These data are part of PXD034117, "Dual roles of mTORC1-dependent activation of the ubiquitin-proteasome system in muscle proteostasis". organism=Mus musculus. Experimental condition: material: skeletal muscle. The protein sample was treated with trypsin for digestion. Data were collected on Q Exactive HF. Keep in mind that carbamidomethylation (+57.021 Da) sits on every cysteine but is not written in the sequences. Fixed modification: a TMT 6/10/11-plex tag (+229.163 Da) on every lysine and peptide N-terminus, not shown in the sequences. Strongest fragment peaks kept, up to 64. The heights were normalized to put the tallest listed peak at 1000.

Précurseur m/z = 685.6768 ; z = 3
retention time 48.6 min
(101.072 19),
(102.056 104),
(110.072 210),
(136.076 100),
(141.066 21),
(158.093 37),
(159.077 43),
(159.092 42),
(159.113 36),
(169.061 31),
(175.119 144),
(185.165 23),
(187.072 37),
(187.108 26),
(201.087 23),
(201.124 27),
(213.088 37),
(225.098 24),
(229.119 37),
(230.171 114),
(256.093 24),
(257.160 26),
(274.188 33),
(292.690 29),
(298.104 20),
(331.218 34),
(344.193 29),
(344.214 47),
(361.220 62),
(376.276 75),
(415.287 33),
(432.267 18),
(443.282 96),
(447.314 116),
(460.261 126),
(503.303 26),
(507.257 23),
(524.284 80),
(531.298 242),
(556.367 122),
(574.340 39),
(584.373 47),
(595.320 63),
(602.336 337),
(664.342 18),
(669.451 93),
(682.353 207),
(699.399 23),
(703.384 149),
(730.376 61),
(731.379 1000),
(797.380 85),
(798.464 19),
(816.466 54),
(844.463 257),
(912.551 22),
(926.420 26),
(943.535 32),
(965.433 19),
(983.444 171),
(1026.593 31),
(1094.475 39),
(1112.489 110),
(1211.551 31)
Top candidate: TEAAEIVEGEDSAYSVR (confidence 0.99)
Modified residues: only the fixed ones | Elemental formula: C84[13C]4H140N21[15N]O34 | Monoisotopic mass: 2054.0007 Da | Mass error: +3.8 ppm | Intensity explained: 77% | Backbone bonds with an ion: 16 of 16 | Organism: Mus musculus | Measured neutral mass: 2054.009 Da | Residues whose order the peaks leave open: none
Explained peaks:
immonium E	102.056
immonium Y	136.076
int. SA-H2O	141.066
y1-NH3	158.093
int. SA	159.077
int. SV-CO	159.113
int. EG-H2O	169.061
y1	175.119
int. EG	187.072
int. SV	187.108
int. EA	201.087
int. VE-CO	201.124
int. VE	229.119
tag ion	230.171
y2-NH3	257.160
y2	274.188
b1	331.218
y3-NH3	344.193
y3	361.220
a2	432.267
b2	460.261
a3	503.303
y4-NH3	507.257
y4	524.284
b3	531.298
a4	574.340
y5	595.320
b4	602.336
y6-H2O	664.342
y6	682.353
a5	703.384
b5	731.379
y7	797.380
a6	816.466
b6	844.463
y8	926.420
b7	943.535
y9-H2O	965.433
y9	983.444
y10-H2O	1094.475
y10	1112.489
y11	1211.551